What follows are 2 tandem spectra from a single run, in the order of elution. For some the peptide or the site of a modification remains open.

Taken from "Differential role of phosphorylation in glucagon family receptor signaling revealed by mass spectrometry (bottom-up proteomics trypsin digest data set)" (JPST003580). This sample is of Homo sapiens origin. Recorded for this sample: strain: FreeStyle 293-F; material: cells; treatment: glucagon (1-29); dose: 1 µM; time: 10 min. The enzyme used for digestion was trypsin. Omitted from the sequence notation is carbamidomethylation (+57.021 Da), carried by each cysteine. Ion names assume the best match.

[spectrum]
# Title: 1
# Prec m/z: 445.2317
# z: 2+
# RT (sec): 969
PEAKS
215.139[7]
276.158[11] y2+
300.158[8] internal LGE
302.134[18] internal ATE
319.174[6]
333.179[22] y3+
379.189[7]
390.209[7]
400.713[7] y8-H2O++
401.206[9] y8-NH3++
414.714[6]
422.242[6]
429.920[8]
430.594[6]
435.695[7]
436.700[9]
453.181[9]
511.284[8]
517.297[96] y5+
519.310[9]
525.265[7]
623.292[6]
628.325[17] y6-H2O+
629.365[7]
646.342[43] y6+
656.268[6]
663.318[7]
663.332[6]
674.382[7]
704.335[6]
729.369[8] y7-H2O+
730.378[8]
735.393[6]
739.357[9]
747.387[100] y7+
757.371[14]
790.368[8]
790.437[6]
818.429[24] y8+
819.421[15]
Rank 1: AATEALGEK
Assignment confidence: good
Other candidates: none found
Modified residues: none
Formula: C37H64N10O15
Organism: Homo sapiens

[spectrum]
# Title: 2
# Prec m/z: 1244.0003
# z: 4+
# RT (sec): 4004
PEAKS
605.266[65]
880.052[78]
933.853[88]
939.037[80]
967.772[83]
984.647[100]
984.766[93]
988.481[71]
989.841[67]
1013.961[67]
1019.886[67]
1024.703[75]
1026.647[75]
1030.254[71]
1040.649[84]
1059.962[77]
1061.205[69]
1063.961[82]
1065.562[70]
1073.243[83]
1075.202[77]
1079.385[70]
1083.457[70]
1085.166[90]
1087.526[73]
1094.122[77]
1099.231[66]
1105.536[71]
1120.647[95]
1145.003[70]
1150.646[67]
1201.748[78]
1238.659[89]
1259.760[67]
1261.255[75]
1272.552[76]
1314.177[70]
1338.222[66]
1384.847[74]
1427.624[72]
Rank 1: unidentified